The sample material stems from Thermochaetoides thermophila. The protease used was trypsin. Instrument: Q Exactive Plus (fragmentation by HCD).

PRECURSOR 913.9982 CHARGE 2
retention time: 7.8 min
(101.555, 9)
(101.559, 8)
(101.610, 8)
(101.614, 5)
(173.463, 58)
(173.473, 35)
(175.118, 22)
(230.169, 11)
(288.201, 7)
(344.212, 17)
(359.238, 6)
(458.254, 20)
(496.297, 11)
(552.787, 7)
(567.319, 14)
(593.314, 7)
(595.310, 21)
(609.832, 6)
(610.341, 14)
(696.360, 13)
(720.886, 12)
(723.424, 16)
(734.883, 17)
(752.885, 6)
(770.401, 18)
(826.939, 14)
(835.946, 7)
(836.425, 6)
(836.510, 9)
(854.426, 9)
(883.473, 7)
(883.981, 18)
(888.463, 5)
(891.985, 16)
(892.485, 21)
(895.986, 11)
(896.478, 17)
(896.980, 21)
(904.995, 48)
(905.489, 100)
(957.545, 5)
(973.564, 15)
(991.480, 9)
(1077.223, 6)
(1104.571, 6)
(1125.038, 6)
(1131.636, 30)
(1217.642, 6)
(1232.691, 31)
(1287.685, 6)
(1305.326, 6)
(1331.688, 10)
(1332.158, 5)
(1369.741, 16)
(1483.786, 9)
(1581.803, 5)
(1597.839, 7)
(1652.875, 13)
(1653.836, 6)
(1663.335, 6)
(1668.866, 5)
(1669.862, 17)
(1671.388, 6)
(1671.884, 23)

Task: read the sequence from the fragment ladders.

A precursor at m/z 913.9982 with charge 2+ means a neutral mass of 1825.982 Da.

The y ladder begins at 19.018 (water plus a proton) and is read from the C-terminus:
y1 175.118: +156.100 = R
y2 288.201: +113.083 = L/I
y3 359.238: +71.037 = A
y4 496.297: +137.059 = H
y5 610.341: +114.044 = N
y6 723.424: +113.083 = L/I
y7 836.510: +113.086 = L/I
y8 973.564: +137.054 = H
y10 1131.636: +158.072 = perhaps A + S, or G + T (order unknown)
y11 1232.691: +101.055 = T
y12 1369.741: +137.050 = H
y13 1483.786: +114.045 = N
Intact peptide (MH+) less the final y ion: 343.20 = N with the terminal +229.16

We read the b series from the N-terminus, starting from a proton (1.007):
b1 344.212: +343.205 = N with the terminal +229.16
b2 458.254: +114.042 = N
b3 595.310: +137.056 = H
b4 696.360: +101.050 = T
b6 854.426: +158.066 = perhaps A + S, or G + T (order unknown)
b7 991.480: +137.054 = H
b8 1104.571: +113.091 = L/I
b9 1217.642: +113.071 = L/I
b10 1331.688: +114.046 = N
b(n) 1652.875: +321.187 = an unresolved gap
Last b -> MH+ - H2O (whole peptide): 156.10 = R

That gives [TMT6plex]-NNHT<gap 158.066>HLLNHALR; these steps do not settle the rest. I and L are not distinguished.

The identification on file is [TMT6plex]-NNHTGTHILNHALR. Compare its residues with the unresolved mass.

158.066 = GT (calculated 158.069)
Peptide mass: 1825.986 Da (calculated).

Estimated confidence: almost certain, 99%
Annotated peaks: 905.489 (parent-17(2+)) | 904.995 (parent-18(2+)) | 1232.691 (y11) | 1131.636 (y10) | 175.118 (y1) | 595.310 (b3) | 458.254 (b2) | 770.401 (b12(2+)) | 734.883 (b11(2+)) | 344.212 (b1) | 723.424 (y6) | 1369.741 (y12) | 973.564 (y8) | 610.341 (y5) | 567.319 (a3) | 826.939 (b13(2+)) | 1652.875 (b13) | 696.360 (b4) | 230.169 (whole tag) | 496.297 (y4) | 1331.688 (b10) | 836.510 (y7) | 854.426 (b6) | 991.480 (b7) | 1483.786 (y13) | 288.201 (y2) | 552.787 (b8(2+)) | 593.314 (y5-17) | 359.238 (y3) | 1217.642 (b9) | 1104.571 (b8) | 836.425 (b6-18)